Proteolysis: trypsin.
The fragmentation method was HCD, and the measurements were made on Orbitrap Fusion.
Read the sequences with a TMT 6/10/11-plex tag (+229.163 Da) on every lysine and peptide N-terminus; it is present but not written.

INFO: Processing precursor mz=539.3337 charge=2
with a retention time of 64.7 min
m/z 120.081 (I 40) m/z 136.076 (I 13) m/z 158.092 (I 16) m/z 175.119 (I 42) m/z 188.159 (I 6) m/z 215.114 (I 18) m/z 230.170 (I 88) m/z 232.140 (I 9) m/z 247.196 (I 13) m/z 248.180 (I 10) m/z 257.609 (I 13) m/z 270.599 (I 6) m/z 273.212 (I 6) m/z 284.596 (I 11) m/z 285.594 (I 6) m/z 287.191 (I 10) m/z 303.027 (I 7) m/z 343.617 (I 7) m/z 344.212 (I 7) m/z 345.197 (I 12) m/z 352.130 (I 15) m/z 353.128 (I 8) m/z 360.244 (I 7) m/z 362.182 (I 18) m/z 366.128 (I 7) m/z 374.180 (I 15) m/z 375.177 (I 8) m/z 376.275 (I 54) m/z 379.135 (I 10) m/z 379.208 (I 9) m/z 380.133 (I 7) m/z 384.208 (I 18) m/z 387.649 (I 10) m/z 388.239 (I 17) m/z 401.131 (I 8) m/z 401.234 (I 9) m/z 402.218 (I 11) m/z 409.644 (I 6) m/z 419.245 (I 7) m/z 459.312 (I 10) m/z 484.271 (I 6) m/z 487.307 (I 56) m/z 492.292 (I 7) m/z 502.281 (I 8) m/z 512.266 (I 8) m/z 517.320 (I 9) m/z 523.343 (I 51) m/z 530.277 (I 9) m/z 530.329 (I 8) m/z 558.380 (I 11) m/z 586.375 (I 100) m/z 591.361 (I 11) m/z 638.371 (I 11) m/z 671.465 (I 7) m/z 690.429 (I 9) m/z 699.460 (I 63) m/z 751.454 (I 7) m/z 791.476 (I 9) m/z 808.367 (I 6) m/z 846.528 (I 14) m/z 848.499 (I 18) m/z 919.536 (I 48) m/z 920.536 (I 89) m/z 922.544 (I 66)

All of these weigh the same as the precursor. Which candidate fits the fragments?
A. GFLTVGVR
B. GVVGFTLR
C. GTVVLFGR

C
The matched b and y ions number 3 for A, 3 for B and 13 for C.

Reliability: confident
Labelled peaks: {"175.119": "y1", "232.140": "y2", "379.208": "y3", "492.292": "y4", "591.361": "y5", "690.429": "y6", "791.476": "y7", "287.191": "b1", "388.239": "b2", "487.307": "b3", "586.375": "b4", "699.460": "b5", "846.528": "b6", "158.092": "y1-NH3", "215.114": "y2-NH3", "362.182": "y3-NH3", "360.244": "a2", "459.312": "a3", "558.380": "a4", "671.465": "a5", "530.329": "prec-H2O++", "120.081": "imm. F", "230.170": "cleaved tag"}